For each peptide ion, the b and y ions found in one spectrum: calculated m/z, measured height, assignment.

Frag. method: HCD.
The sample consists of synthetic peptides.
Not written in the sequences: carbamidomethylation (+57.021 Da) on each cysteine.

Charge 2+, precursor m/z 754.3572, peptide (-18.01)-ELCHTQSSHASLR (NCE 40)
[175.119]=589 = y1+
[225.123]=90 = b2+
[288.203]=100 = y2+
[375.235]=250 = y3+
[385.154]=180 = b3+
[443.230]=80 = y8++
[446.272]=300 = y4+
[522.213]=410 = b4+
[531.725]=60 = b9++
[562.284]=90 = y10++
[583.331]=220 = y5+
[623.261]=240 = b5+
[670.363]=250 = y6+
[751.319]=110 = b6+
[757.395]=689 = y7+
[838.351]=70 = b7+
[885.454]=749 = y8+
[986.501]=999 = y9+
[1123.560]=200 = y10+

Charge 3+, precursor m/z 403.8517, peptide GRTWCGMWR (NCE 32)
[158.092]=80 = b3++
[175.119]=599 = y1+
[214.130]=140 = b2+
[315.178]=170 = b3+
[361.198]=480 = y2+
[492.239]=230 = y3+
[501.257]=190 = b4+
[549.260]=999 = y4+
[661.287]=30 = b5+
[709.291]=170 = y5+
[718.309]=140 = b6+

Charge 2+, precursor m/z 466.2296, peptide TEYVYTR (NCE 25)
[175.119]=20 = y1+
[231.098]=470 = b2+
[276.167]=30 = y2+
[351.184]=40 = y5++
[394.161]=90 = b3+
[439.230]=250 = y3+
[493.229]=10 = b4+
[538.298]=250 = y4+
[701.362]=999 = y5+
[830.404]=50 = y6+

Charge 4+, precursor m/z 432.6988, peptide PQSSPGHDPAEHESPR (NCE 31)
[175.119]=70 = y1+
[226.119]=260 = b2+
[272.172]=100 = y2+
[313.151]=320 = b3+
[346.162]=90 = b7++
[359.204]=330 = y3+
[377.678]=50 = y6++
[392.179]=200 = y10+++
[400.183]=120 = b4+
[403.675]=240 = b8++
[411.187]=40 = y11+++
[413.196]=70 = y7++
[414.183]=50 = b12+++
[443.537]=290 = y12+++
[452.201]=30 = b9++
[457.197]=20 = b13+++
[461.723]=999 = y8++
[472.548]=50 = y13+++
[486.208]=20 = b14+++
[487.720]=70 = b10++
[488.246]=519 = y4+
[501.559]=50 = y14+++
[519.236]=220 = y9++
[544.245]=40 = y15+++
[552.241]=90 = b11++
[554.257]=80 = b6+
[587.765]=100 = y10++
[616.276]=110 = y11++
[625.305]=280 = y5+
[664.803]=180 = y12++
[708.319]=50 = y13++
[751.835]=20 = y14++
[754.348]=140 = y6+
[806.343]=30 = b8+
[825.385]=80 = y7+
[922.438]=220 = y8+
[1037.465]=40 = y9+

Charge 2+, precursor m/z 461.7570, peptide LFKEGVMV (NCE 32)
[118.086]=629 = y1+
[249.127]=410 = y2+
[261.160]=300 = b2+
[405.217]=100 = y4+
[518.297]=100 = b4+
[534.259]=40 = y5+
[575.319]=100 = b5+
[662.354]=999 = y6+
[674.387]=400 = b6+
[805.428]=120 = b7+
[809.423]=350 = y7+

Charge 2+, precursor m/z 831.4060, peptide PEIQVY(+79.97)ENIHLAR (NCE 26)
[175.119]=280 = y1+
[227.103]=759 = b2+
[246.156]=130 = y2+
[340.187]=589 = b3+
[359.240]=140 = y3+
[468.245]=579 = b4+
[496.299]=360 = y4+
[567.314]=400 = b5+
[661.816]=140 = y10++
[718.358]=959 = y11++
[723.426]=80 = y6+
[782.880]=460 = y12++
[852.469]=120 = y7+
[1095.498]=999 = y8+
[1166.513]=270 = b9+
[1194.567]=779 = y9+
[1322.625]=250 = y10+
[1435.709]=110 = y11+

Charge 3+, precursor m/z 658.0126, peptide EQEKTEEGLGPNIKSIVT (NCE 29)
[120.066]=999 = y1+
[219.134]=390 = y2+
[258.108]=130 = b2+
[387.151]=50 = b3+
[419.250]=20 = y4+
[436.266]=270 = y8++
[464.777]=40 = y9++
[466.204]=30 = b8++
[515.246]=40 = b4+
[522.746]=50 = b9++
[547.345]=130 = y5+
[551.257]=20 = b10++
[616.294]=40 = b5+
[656.804]=40 = b12++
[660.429]=60 = y6+
[713.346]=70 = b13++
[745.336]=60 = b6+
[774.472]=60 = y7+
[777.394]=30 = b14++
[820.910]=390 = b15++
[857.965]=30 = y16++
[871.525]=170 = y8+
[874.379]=70 = b7+
[877.452]=260 = b16++
[926.986]=110 = b17++
[928.546]=180 = y9+
[931.400]=170 = b8+
[1044.484]=130 = b9+
[1101.506]=100 = b10+
[1312.602]=30 = b12+
[1425.686]=60 = b13+

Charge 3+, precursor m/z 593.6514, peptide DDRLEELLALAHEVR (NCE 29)
[175.119]=90 = y1+
[270.648]=340 = y4++
[274.187]=280 = y2+
[306.167]=270 = y5++
[362.709]=370 = y6++
[379.669]=80 = b6++
[387.162]=20 = b3+
[398.227]=360 = y7++
[403.230]=200 = y3+
[436.211]=230 = b7++
[454.769]=160 = y8++
[492.753]=330 = b8++
[500.246]=10 = b4+
[511.311]=50 = y9++
[528.272]=360 = b9++
[540.289]=809 = y4+
[575.833]=20 = y10++
[584.814]=90 = b10++
[611.326]=999 = y5+
[620.333]=30 = b11++
[629.289]=60 = b5+
[640.354]=20 = y11++
[688.862]=60 = b12++
[696.896]=30 = y12++
[724.410]=509 = y6+
[753.383]=180 = b13++
[758.332]=380 = b6+
[795.447]=549 = y7+
[802.918]=40 = b14++
[871.416]=659 = b7+
[908.531]=100 = y8+
[984.500]=250 = b8+
[1055.537]=450 = b9+
[1168.621]=80 = b10+
[1239.658]=80 = b11+